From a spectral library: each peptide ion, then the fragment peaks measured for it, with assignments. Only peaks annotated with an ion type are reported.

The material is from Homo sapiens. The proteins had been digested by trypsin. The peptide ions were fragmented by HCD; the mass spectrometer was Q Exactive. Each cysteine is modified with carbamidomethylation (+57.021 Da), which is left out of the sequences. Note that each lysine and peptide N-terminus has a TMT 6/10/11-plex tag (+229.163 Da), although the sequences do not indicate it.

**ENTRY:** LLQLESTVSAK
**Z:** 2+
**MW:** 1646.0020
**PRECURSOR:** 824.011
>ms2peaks
230.170; 100 [whole tag]
242.149; 7 [internal LQ]
315.259; 26 [a1]
343.254; 43 [b1]
376.275; 34 [y1]
428.343; 6 [a2]
447.313; 11 [y2]
456.338; 30 [b2]
534.345; 25 [y3]
584.396; 35 [b3]
633.414; 9 [y4]
697.481; 12 [b4]
734.462; 9 [y5]
821.491; 15 [y6]
826.525; 15 [b5]
913.555; 7 [b6]
950.533; 12 [y7]
996.593; 7 [b7-H2O]
1014.599; 5 [b7]
1063.622; 7 [y8]
1095.660; 6 [b8-H2O]
1191.673; 7 [y9]
1304.760; 12 [y10]
//
Conf.: 0.99

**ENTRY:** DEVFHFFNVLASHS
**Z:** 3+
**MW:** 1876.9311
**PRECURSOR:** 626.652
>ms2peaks
120.081; 33 [imm F]
225.099; 28 [y2-H2O]
230.171; 12 [whole tag]
243.109; 18 [y2]
257.140; 8 [internal FH-CO]
262.119; 11 [internal FN]
285.135; 6 [internal FH]
312.131; 6 [y3-H2O]
330.142; 10 [y3]
345.197; 10 [b1]
401.179; 8 [y4]
409.188; 6 [internal FFN]
429.222; 63 [b5++]
446.245; 11 [a2]
474.241; 41 [b2]
496.252; 4 [y5-H2O]
502.756; 23 [b6++]
514.261; 4 [y5]
545.314; 11 [a3]
573.309; 62 [b3]
576.291; 11 [b7++]
633.313; 38 [b8++]
682.846; 19 [b9++]
692.384; 21 [a4]
720.378; 100 [b4]
829.442; 7 [a5]
857.438; 16 [b5]
//
Conf.: 0.99

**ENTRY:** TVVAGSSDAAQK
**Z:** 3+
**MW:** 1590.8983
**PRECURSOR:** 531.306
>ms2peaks
145.061; 7 [internal GS]
203.066; 8 [internal SD]
230.170; 43 [whole tag]
244.157; 8 [y2-NH3++]
274.103; 7 [internal SDA]
331.218; 15 [b1]
376.275; 82 [y1]
430.286; 52 [b2]
486.326; 6 [y2-H2O]
487.308; 36 [y2-NH3]
501.360; 8 [a3]
504.334; 61 [y2]
529.355; 100 [b3]
558.345; 5 [y3-NH3]
575.371; 41 [y3]
600.392; 52 [b4]
646.409; 12 [y4]
657.413; 59 [b5]
726.435; 14 [b6-H2O]
744.444; 15 [b6]
761.433; 6 [y5]
946.504; 32 [b8]
1017.541; 6 [b9]
//
Conf.: 0.99

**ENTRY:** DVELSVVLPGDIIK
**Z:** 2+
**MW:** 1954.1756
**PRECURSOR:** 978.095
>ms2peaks
230.170; 42 [whole tag]
270.108; 14 [internal PGD]
345.197; 51 [b1]
376.276; 58 [y1]
383.192; 13 [internal LPGD]
416.270; 14 [a2]
444.266; 23 [b2]
489.361; 25 [y2]
496.277; 6 [internal PGDII]
545.314; 12 [a3]
573.309; 71 [b3]
602.445; 41 [y3]
658.397; 7 [a4]
686.393; 42 [b4]
717.473; 5 [y4]
745.429; 8 [a5]
755.413; 26 [b5-H2O]
773.425; 63 [b5]
774.493; 5 [y5]
844.497; 8 [a6]
854.482; 34 [b6-H2O]
871.547; 100 [y6]
872.486; 40 [b6]
943.566; 6 [a7]
953.546; 4 [b7-H2O]
971.562; 58 [b7]
984.630; 28 [y7]
1083.698; 16 [y8]
1084.642; 27 [b8]
1182.765; 5 [y9]
1269.797; 11 [y10]
//
Conf.: 0.99